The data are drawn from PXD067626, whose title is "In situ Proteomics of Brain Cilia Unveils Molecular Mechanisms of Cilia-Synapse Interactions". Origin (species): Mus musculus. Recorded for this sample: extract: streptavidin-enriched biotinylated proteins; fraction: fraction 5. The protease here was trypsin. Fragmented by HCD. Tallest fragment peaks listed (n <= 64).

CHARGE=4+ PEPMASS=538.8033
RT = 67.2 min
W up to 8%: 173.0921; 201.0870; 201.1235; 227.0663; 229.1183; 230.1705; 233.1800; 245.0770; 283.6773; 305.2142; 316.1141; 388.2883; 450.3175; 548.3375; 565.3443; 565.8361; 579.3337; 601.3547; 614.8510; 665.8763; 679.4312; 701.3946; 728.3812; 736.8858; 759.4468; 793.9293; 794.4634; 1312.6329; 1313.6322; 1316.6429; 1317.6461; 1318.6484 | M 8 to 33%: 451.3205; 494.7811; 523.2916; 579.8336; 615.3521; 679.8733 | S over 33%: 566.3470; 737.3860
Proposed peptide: [TMTpro]-ARPFPDGLAEDIDK[TMTpro], 99%
PTMs: a TMTpro tag on the N-terminus and a TMTpro tag on K14
Calculated mass: 2151.1821 Da
Mass error: +0.9 ppm
Protein match: Elongation factor 2 (Eef2, P58252)
Position in protein: 606-619
Precursor neutral mass: 2151.184 Da
Order not shown by the fragments: A1-D6
Peak annotations:
| m/z | ion |
|---|---|
| 737.3860 | b11²⁺ |
| 566.3470 | y2 |
| 615.3521 | b9²⁺ |
| 579.8336 | b8²⁺ |
| 451.3205 | y1 |
| 679.8733 | b10²⁺ |
| 494.7811 | b6²⁺ |
| 523.2916 | b7²⁺ |
| 201.1235 | int(DI-CO) |
| 679.4312 | y3 |
| 227.0663 | int(ED-H2O) |
| 201.0870 | int(AE) |
| 728.3812 | b11-H2O²⁺ |
| 245.0770 | int(ED) |
| 305.2142 | tag ion |
| 316.1141 | int(AED) |
| 229.1183 | int(DI) |
| 794.4634 | y4 |
| 283.6773 | y2²⁺ |
| 548.3375 | y2-H2O |
| 173.0921 | int(AE-CO) |
| 793.9293 | b12²⁺ |
| 759.4468 | b4-NH3 |